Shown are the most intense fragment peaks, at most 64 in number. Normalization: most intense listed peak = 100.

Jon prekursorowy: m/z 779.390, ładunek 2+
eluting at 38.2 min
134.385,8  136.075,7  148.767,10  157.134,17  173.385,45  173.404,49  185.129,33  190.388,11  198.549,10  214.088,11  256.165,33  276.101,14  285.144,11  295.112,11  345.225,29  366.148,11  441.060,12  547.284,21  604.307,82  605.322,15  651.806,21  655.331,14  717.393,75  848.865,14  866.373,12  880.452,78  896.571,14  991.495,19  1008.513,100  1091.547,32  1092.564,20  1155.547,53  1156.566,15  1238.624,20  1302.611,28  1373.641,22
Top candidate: ALAFM[Oxidation]QYLGSDGLR
P(correct): 99%
Other candidates: none
Molecular formula: C69H108N18O21S
Monoisotopic mass: 1556.7657 Da
Explained intensity: 70%
Bonds covered: 9 of 13
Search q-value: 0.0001
Stretches of unproven order: A1-L2, S10-D11, G12-R14
Fragment ions: imm Y = 136.075 | a2 = 157.134 | b2 = 185.129 | b3 = 256.165 | int M[Oxidation]Q = 276.101 | int FM[Oxidation] = 295.112 | y3 = 345.225 | int AFM[Oxidation] = 366.148 | y5 = 547.284 | y6 = 604.307 | y11^2+ = 651.806 | y7 = 717.393 | y8 = 880.452 | y9 = 1008.513 | y10-64 = 1091.547 | y10 = 1155.547 | y11-64 = 1238.624 | y11 = 1302.611 | y12 = 1373.641

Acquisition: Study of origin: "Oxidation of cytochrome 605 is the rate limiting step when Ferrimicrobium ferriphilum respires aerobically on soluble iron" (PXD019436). The sample is from Ferrimicrobium acidiphilum DSM 19497. Experimental condition: run type: fraction series; strain: DSM 19497; material: cells; fraction: basic reverse phase fraction 04. Proteins were proteolysed with trypsin. The mass spectrometer used was Orbitrap Fusion, with HCD as the fragmentation method.